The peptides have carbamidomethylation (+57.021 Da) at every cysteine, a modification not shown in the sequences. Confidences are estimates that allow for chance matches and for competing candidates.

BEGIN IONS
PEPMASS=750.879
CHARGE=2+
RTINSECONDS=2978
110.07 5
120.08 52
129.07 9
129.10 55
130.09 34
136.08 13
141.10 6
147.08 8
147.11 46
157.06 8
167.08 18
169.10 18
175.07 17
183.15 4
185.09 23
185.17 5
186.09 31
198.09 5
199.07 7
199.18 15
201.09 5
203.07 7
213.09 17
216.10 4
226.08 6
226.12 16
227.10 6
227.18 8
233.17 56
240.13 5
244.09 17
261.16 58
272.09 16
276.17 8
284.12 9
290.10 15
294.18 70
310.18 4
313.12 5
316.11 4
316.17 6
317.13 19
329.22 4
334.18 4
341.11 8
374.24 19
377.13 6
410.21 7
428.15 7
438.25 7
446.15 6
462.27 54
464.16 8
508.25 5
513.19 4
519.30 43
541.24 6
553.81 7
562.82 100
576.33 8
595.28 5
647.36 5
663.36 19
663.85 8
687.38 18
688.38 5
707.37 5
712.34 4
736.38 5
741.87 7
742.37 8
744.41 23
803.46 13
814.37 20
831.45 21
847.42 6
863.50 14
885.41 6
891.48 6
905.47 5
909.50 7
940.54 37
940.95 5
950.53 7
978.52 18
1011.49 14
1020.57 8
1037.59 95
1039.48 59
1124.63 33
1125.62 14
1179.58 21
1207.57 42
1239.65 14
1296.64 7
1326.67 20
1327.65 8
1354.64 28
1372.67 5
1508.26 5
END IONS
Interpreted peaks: y1 = 147.11, y2 = 294.18, y4 = 462.27, y6 = 687.38, y8 = 940.54, y9 = 1037.59, y9²⁺ = 519.30, y10 = 1124.63, y10²⁺ = 562.82, y11 = 1239.65, y12 = 1326.67, y12²⁺ = 663.85, y13²⁺ = 707.37, b2 = 175.07, b4 = 377.13, b5 = 464.16, b8 = 814.37, b10 = 1039.48, b12 = 1207.57, b13 = 1354.64, y1-H2O = 129.10, y1-NH3 = 130.09, y2-H2O = 276.17, y9-NH3 = 1020.57, y10-H2O²⁺ = 553.81, b2-H2O = 157.06, b3-H2O = 244.09, b5-H2O = 446.15, b12-H2O²⁺ = 595.28, a2 = 147.08, a10 = 1011.49, a12 = 1179.58, parent-H2O²⁺ = 741.87, parent-NH3²⁺ = 742.37, int PA-CO = 141.10, int SP-H2O = 167.08, int PA = 169.10, int SP = 185.09, int SD = 203.07, int PQ = 226.12, int SSD-H2O = 272.09, int SSD = 290.10, int PAF = 316.17, int SPPR = 438.25, int PPRPQ = 576.33, int PRPQPA = 647.36, imm. F = 120.08
Match: SSSDSPPRPQPAFK - firm
Modifications: none | Elemental formula: C65H101N19O22 | Intensity explained: 67% | Protein's organism: Homo sapiens | Neutral mass: 1499.743 Da | Residues whose order the peaks leave open: P7-R8, P9-Q10, P11-A12

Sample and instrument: The sample was obtained from Homo sapiens. Precursors were fragmented using HCD.